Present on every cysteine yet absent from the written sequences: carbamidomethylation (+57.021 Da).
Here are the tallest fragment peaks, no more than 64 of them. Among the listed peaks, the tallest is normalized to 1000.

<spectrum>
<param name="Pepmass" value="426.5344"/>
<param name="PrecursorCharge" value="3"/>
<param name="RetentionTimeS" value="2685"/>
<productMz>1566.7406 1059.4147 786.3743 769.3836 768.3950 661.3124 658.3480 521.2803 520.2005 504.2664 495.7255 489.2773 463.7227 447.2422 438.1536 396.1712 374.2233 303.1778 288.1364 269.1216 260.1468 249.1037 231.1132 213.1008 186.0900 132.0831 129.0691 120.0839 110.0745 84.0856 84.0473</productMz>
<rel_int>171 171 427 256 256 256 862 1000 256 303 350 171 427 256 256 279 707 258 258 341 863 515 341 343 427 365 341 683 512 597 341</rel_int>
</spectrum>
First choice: TWGM[Oxidation]QHFAQR - high, 90%
Calculated monoisotopic mass: 1276.5771 Da; Explained intensity: 26%; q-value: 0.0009; Protein match: GMP synthase [glutamine-hydrolyzing] (guaA, O25165); Residues: 189-198; Organism: Helicobacter pylori; Measured neutral mass: 1276.581 Da; Residues whose order the peaks leave open: T1-W2, G3-Q5, F7-A8, Q9-R10
Interpreted peaks:
- 303.1778: y2 +QR
- 521.2803: y4 +FA
- 658.3480: y5 +H
- 495.7255: y8 2+ +GM[Oxidation]Q
- 288.1364: b2 +TW
- 504.2664: y4-NH3
- 769.3836: y6-NH3

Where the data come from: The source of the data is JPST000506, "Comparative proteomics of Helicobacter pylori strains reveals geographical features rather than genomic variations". The study profiles the whole proteomes of 7 Helicobacter pylori strains by LC-MS/MS. It searches the data against a non-redundant tryptic peptide database built from 52 sequenced H. pylori genomes, so that strains without a sequenced genome can also be analysed. Strains are clustered by proteome profile and compared with genome-based clustering, and phosphorylation sites are identified. Experimental condition: organism: Helicobacter pylori. Digestion protease: trypsin.